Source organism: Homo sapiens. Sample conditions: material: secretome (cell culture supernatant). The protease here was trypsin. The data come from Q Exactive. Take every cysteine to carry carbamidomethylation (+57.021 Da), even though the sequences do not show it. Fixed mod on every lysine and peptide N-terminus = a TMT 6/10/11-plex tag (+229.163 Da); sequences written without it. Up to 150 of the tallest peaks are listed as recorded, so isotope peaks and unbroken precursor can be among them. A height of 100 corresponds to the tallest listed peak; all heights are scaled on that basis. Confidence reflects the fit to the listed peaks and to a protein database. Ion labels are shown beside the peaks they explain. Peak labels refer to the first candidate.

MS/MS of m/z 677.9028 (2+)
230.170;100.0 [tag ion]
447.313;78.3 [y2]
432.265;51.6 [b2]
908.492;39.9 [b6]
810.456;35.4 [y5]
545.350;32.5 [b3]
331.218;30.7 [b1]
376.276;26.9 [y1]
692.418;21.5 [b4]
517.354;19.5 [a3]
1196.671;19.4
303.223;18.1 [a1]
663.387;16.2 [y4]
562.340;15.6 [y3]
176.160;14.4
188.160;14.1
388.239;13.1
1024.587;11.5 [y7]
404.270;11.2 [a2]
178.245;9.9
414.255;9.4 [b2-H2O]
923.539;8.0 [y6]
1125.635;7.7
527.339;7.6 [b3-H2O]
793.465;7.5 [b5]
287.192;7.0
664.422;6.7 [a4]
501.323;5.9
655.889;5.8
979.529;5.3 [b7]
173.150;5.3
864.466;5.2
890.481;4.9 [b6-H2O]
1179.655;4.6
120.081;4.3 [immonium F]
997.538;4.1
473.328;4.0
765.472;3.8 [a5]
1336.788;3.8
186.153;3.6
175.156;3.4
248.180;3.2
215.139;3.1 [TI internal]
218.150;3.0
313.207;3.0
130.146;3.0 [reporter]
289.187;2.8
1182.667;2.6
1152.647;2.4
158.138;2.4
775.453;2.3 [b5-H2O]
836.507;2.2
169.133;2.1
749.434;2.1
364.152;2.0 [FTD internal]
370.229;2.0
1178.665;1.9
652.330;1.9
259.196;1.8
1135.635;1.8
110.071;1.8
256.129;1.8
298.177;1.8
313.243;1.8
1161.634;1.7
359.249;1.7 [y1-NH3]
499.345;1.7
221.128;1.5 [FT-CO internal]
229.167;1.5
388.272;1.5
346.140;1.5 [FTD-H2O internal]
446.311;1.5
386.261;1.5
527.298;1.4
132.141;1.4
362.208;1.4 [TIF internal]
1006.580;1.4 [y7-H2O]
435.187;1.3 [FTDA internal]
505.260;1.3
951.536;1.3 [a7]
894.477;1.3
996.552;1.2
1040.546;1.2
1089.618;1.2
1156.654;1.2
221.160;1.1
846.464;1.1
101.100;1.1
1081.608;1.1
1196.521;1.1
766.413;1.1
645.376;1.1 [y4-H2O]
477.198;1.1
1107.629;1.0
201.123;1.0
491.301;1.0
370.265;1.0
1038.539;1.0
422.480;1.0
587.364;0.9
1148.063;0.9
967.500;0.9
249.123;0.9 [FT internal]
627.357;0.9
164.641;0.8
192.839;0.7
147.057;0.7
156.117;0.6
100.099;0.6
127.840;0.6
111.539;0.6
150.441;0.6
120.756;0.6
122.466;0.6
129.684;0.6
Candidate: TTIFTDAK
Match probability: 99%
Molecular formula: C56[13C]8H105N11[15N]2O18
Calculated mass: 1353.7910 Da
Mass error: +0.1 ppm
Intensity explained: 73%
Bonds covered: 7 of 7
Organism: Homo sapiens
Measured neutral mass: 1353.791 Da